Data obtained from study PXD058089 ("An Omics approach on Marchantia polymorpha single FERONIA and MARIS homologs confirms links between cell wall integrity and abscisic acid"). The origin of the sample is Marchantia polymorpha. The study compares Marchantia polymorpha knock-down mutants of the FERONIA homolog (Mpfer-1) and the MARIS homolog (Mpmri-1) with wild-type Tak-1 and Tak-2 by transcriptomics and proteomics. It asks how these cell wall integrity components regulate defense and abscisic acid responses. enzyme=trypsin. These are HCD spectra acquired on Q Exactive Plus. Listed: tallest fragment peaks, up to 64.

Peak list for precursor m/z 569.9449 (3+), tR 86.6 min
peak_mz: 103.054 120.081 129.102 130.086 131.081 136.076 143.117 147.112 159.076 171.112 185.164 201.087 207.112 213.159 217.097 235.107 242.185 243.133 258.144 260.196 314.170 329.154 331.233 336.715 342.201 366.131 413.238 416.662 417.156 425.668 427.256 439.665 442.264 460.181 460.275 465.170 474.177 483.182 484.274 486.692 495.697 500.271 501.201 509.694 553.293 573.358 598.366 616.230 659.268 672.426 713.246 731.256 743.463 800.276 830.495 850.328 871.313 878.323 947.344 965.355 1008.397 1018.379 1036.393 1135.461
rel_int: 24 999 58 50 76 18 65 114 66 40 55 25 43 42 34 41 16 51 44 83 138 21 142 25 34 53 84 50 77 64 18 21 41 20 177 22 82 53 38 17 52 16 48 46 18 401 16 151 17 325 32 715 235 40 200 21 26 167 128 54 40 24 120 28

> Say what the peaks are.
immonium F 120.081
b7 731.256
y5 573.358
y6 672.426
y7 743.463
y8 830.495
y4 460.275
b8 878.323
b6 616.230
y3 331.233
internal-IEA 314.170
b9-18 947.344
b10 1036.393
y1 147.112
internal-AVIE 413.238
y2 260.196
b9-18^2 474.177
internal-SA-28 131.081
internal-SA 159.076
internal-AV-28 143.117
y1-18 129.102
internal-VI-28 185.164
b9 965.355
b7^2 366.131
b9^2 483.182
internal-IE 243.133
y1-17 130.086
b5 501.201
b10-18^2 509.694
internal-SAV 258.144
internal-FS-28 207.112
internal-VI 213.159
internal-FS 235.107
y4-18 442.264
internal-AV 171.112
a10 1008.397
internal-FS-18 217.097
internal-VIE 342.201
b7-18 713.246
b11 1135.461
internal-EA 201.087
y6^2 336.715
b10-18 1018.379
a8 850.328
b8^2 439.665
b3 329.154
internal-IEAL 427.256
y2-18 242.185

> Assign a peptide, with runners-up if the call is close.
DGRGDDDFSAVIEALK [0.99]

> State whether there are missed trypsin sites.
1: after R3.